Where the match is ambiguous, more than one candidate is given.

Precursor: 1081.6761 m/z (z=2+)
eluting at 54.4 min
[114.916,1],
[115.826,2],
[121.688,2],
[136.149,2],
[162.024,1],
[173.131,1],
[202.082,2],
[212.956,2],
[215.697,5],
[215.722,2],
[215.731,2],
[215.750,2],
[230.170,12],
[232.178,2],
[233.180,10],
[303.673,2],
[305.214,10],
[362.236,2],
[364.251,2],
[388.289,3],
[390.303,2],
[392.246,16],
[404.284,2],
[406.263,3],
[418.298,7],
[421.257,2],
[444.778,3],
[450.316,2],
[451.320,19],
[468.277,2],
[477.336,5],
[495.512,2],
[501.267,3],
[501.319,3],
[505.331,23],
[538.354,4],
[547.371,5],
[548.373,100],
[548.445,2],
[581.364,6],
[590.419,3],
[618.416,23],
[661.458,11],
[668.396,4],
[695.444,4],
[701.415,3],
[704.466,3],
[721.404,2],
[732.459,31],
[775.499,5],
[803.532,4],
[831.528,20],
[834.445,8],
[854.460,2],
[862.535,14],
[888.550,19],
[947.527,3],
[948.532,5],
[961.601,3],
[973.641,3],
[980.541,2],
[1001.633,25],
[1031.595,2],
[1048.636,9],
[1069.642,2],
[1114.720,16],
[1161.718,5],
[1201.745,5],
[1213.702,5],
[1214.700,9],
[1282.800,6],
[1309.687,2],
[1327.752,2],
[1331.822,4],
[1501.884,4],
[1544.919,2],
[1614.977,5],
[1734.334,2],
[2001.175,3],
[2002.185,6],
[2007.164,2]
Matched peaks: y(1) +K(+304.21) 451.32, y(2) +P 548.37, y(3) +L 661.46, y(4) +N 775.50, y(5) +S 862.54, y(6) +V 961.60, y(7) +S 1048.64, y(8) +I 1161.72, y(8)(2+) 581.36, y(10) +GL 1331.82, b(1) +(+304.21)-S 392.25, b(2) +L 505.33, b(3) +I 618.42, b(4) +N 732.46, b(5) +V 831.53, b(6) +G 888.55, b(7) +L 1001.63, b(8) +I 1114.72, b(9) +S 1201.75, b(12) +VSN 1501.88, b(13) +L 1614.98, b(10)-H2O 1282.80, a(1) 364.25, a(2) 477.34, a(3) 590.42, a(4) 704.47, a(5) 803.53, a(7) 973.64, internal SN 202.08, intact tag 305.21
Sequence: (+304.21)-SLINVGLISVSNLPK(+304.21)
Probability: 99%
PTMs: a TMTpro tag on the N-terminus and a TMTpro tag on K15 | Molecular formula: C86[13C]14H174N20[15N]4O27 | Intensity explained: 71% | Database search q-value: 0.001 | Protein: Acidic leucine-rich nuclear phosphoprotein 32 family member B (ANP32B, Q92688) | Stretches of unproven order: none

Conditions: Organism(s): Homo sapiens. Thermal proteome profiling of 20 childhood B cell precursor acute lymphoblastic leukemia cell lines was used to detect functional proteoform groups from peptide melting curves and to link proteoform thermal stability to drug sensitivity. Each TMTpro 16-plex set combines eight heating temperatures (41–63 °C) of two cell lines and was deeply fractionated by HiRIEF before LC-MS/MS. Protease: trypsin. MS instrument: Q Exactive HF | fragmentation: HCD.